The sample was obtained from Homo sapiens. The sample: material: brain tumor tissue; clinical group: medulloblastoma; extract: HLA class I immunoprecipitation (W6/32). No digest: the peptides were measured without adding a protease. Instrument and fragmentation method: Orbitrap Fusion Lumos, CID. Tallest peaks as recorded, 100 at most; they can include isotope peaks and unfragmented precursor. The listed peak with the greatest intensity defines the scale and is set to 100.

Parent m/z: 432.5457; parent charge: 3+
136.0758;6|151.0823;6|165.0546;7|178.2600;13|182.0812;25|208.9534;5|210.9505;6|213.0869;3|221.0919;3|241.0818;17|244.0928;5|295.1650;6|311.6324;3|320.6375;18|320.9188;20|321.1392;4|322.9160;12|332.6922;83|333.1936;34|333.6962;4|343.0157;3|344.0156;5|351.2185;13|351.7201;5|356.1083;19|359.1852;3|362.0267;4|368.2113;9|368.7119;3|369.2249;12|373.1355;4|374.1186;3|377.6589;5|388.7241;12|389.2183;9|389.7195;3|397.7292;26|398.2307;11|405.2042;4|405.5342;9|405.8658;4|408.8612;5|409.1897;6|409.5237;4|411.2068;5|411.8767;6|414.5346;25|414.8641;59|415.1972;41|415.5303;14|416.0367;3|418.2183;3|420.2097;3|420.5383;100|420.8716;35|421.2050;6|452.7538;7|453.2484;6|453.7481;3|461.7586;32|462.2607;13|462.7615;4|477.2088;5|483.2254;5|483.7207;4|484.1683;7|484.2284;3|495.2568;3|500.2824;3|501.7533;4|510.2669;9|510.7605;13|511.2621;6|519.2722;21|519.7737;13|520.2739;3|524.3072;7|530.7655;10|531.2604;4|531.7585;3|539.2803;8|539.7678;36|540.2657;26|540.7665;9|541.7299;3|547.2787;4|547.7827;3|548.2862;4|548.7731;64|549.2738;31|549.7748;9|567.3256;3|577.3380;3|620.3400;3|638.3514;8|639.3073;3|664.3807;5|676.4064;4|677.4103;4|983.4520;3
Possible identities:
* EEDQRNTKLY	almost certain, 99%
Calculated monoisotopic mass: 1294.6153 Da
Bonds covered: 7 of 9
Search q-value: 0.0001
Neutral mass: 1294.615 Da
Stretches of unproven order: T7-K8
Explained peaks: 548.7731 [b9-H2O++] | 461.7586 [y7++] | 549.2738 [b9-H2O++ M+1] | 397.7292 [y6++] | 182.0812 [y1] | 519.2722 [y8++] | 356.1083 [b3-H2O] | 320.6375 [b5-H2O++] | 241.0818 [b2-H2O] | 519.7737 [y8++ M+1] | 510.7605 [y8-NH3++] | 462.2607 [y7++ M+1] | 388.7241 [y6-H2O++] | 398.2307 [y6++ M+1] | 510.2669 [y8-H2O++] | 389.2183 [y6-NH3++] | 549.7748 [b9-H2O++ M+2] | 638.3514 [y5] | 524.3072 [y4] | 484.1683 [b4-H2O] | 452.7538 [y7-H2O++] | 453.2484 [y7-NH3++] | 511.2621 [y8-NH3++ M+1] | 295.1650 [y2] | 136.0758 [imm(Y)] | 377.6589 [b6-H2O++] | 321.1392 [b5-H2O++ M+1] | 373.1355 [EDQ internal] | 462.7615 [y7++ M+2] | 983.4520 [b8-H2O] | 453.7481 [y7-NH3++ M+1] | 374.1186 [b3] | 620.3400 [y5-H2O] | 520.2739 [y8++ M+2] | 389.7195 [y6-NH3++ M+1]